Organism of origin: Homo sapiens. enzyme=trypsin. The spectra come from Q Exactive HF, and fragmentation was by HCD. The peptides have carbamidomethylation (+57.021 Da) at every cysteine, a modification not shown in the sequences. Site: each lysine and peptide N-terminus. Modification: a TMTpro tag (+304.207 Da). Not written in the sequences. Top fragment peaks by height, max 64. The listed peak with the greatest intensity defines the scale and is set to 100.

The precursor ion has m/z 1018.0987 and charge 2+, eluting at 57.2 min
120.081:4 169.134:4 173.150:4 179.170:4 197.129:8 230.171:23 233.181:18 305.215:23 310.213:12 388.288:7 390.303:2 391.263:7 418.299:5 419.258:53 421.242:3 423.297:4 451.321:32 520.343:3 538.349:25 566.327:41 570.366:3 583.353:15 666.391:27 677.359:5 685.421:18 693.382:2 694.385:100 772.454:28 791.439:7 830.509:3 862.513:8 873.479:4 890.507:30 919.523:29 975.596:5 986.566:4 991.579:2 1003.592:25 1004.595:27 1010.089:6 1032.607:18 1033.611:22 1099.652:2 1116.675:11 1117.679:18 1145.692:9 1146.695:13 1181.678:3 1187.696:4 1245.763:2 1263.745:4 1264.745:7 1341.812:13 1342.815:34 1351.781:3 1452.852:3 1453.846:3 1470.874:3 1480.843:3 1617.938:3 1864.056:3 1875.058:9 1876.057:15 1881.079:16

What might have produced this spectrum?
NFQPVIIFSFSK - 99%

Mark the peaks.
694.385 is b3; 419.258 is b1; 566.327 is b2; 451.321 is y1; 890.507 is b5; 919.523 is y5; 772.454 is y4; 666.391 is a3; 1004.595 is b6 isotope; 538.349 is y2; 1003.592 is b6; 305.215 is whole tag; 1033.611 is y6 isotope; 685.421 is y3; 1032.607 is y6; 1341.812 is y9; 310.213 is internal-PVI; 1116.675 is b7; 1145.692 is y7; 862.513 is a5; 197.129 is internal-PV; 391.263 is a1; 791.439 is b4; 677.359 is b3-NH3; 975.596 is a6; 120.081 is immonium F; 423.297 is internal-PVII; 169.134 is internal-PV-CO; 873.479 is b5-NH3; 986.566 is b6-NH3; 1263.745 is b8; 1453.846 is y10-NH3 isotope; 1452.852 is y10-NH3; 520.343 is y2-H2O; 570.366 is internal-PVIIF; 1099.652 is b7-NH3

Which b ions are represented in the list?
b1, b2, b3, b4, b5, b6, b7 and b8.

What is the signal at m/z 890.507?
The m/z 890.507 peak is b5, meaning the first 5 residues (NFQPV), charge 1+.

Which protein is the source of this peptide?
Exosome RNA helicase MTR4 (MTREX, P42285), residues 385 to 396.